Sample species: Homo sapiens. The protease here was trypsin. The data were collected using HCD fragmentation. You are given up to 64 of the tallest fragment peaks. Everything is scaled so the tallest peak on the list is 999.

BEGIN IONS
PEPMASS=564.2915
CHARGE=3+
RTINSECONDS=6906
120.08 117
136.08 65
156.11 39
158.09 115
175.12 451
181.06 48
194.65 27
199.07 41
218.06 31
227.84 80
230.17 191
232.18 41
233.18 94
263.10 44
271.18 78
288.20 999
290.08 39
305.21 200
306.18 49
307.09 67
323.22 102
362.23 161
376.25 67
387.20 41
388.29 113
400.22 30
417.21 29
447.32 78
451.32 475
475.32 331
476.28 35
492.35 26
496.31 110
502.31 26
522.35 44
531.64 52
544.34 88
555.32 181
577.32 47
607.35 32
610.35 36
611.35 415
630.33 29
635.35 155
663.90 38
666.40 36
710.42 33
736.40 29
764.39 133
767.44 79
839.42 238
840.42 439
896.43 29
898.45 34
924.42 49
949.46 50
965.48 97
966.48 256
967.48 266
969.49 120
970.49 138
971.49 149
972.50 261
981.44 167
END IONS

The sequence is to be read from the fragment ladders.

The neutral mass is 1689.853 Da for the 3+ precursor at m/z 564.2915.

We read the y series from the C-terminus, starting from water plus a proton (19.018):
y1 451.32: +432.30 = K(+304.21)
y2 611.35: +160.03 = C(+57.02)
y3 710.42: +99.07 = V
y4 767.44: +57.02 = G
The gap from the last y ion to the whole peptide (MH+) is 923.42, which corresponds to a gap, left open

Starting from a proton (1.007), the b series reads from the N-terminus:
b1 362.23: +361.22 = G with the terminal +304.21
b2 475.32: +113.09 = L/I
b3 635.35: +160.03 = C(+57.02)
b4 764.39: +129.04 = E
b5 924.42: +160.03 = C(+57.02)
b6 981.44: +57.02 = G
Spacing between the final b ion and MH+ minus water: 691.41 = a gap, left open

Result: [TMTpro]-GIC[Carbamidomethyl]EC[Carbamidomethyl]GVC[Carbamidomethyl]K[TMTpro], 1689.850 Da (calculated). These steps cannot tell L from I.

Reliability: confident
Labelled peaks: 305.21 = whole tag; 306.18 = y2 2+; 362.23 = b1; 447.32 = a2; 451.32 = y1; 475.32 = b2; 607.35 = a3; 611.35 = y2; 635.35 = b3; 710.42 = y3; 736.40 = a4; 764.39 = b4; 767.44 = y4; 896.43 = a5; 924.42 = b5; 981.44 = b6